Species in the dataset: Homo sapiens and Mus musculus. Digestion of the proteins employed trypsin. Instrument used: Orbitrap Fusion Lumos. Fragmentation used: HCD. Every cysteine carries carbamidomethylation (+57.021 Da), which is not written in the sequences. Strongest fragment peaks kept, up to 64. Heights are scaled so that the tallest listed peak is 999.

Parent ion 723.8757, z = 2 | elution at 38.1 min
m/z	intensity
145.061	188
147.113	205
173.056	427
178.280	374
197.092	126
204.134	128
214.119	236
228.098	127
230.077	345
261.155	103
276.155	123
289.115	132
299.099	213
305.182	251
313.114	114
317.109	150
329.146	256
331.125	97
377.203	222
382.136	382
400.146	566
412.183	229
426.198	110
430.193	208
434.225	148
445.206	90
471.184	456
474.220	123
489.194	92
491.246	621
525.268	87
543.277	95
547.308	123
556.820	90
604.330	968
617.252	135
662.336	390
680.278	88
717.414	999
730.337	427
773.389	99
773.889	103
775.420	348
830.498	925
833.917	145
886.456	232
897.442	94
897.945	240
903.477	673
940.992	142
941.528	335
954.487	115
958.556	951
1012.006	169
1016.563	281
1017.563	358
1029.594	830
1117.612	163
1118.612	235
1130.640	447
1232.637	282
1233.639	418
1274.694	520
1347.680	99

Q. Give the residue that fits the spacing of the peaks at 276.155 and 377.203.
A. The spacing of 101.048 matches threonine (T), whose residue mass is 101.048.

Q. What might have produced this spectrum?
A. [Carbamyl]-EGSTAQLIINTEK (0.90)

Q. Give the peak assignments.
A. a1 = 145.061 | y1 = 147.113 | b1 = 173.056 | b2 = 230.077 | y2 = 276.155 | a3 = 289.115 | b3-H2O = 299.099 | b3 = 317.109 | y3 = 377.203 | b4-H2O = 400.146 | b5-H2O = 471.184 | y4-NH3 = 474.220 | b5 = 489.194 | y4 = 491.246 | y10-H2O(2+) = 556.820 | y5 = 604.330 | b6 = 617.252 | y6 = 717.414 | b7 = 730.337 | y7 = 830.498 | y8-NH3 = 941.528 | y8 = 958.556 | y9 = 1029.594 | y10 = 1130.640 | y12 = 1274.694

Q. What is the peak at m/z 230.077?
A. m/z 230.077 is labelled b2, which refers to the first 2 residues (EG), charge 1+.

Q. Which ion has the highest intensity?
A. Assignment for m/z 717.414: y6, i.e. the last 6 residues (IINTEK), charge 1+.

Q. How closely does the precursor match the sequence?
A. The calculated m/z equals 723.8754; accordingly, the error equals +0.5 ppm.